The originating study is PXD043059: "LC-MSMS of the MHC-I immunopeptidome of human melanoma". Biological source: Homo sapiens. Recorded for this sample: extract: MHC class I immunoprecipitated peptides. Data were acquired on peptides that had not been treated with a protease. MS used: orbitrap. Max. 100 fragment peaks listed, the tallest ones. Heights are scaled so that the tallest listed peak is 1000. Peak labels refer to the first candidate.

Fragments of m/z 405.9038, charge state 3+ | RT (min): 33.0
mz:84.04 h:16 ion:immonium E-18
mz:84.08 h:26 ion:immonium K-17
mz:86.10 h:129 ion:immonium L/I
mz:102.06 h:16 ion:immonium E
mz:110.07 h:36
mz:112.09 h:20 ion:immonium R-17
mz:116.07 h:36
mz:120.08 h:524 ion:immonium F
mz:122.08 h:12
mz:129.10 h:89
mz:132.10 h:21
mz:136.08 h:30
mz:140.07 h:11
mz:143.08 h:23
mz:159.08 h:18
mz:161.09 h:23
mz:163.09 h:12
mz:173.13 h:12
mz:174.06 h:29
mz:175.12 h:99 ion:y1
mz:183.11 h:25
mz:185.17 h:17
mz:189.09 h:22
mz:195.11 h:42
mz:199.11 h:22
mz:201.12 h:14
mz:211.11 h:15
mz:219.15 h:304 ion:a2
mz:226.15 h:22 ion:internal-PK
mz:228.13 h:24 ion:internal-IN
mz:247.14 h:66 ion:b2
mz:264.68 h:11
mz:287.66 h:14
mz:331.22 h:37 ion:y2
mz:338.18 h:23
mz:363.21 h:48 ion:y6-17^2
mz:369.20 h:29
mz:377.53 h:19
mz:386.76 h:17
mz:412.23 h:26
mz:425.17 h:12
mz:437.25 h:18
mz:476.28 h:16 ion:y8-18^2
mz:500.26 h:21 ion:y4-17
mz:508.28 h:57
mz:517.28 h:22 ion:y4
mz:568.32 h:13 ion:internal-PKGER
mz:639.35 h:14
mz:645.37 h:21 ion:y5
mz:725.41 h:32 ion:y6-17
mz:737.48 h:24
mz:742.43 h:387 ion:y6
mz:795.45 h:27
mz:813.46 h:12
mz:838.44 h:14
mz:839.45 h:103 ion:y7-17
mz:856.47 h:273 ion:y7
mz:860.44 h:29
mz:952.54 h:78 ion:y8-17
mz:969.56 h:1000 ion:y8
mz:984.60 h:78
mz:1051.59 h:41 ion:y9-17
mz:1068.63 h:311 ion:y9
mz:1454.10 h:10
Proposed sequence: FVINPKGERR
Estimated confidence: 0.99
Modified residues: none; Chemical formula: C54H90N18O14; Monoisotopic mass: 1214.6884 Da; Matched intensity: 79%; Cleavages seen: 8 of 9; Species: Homo sapiens; Measured neutral mass: 1214.690 Da; Stretches of unproven order: G7-E8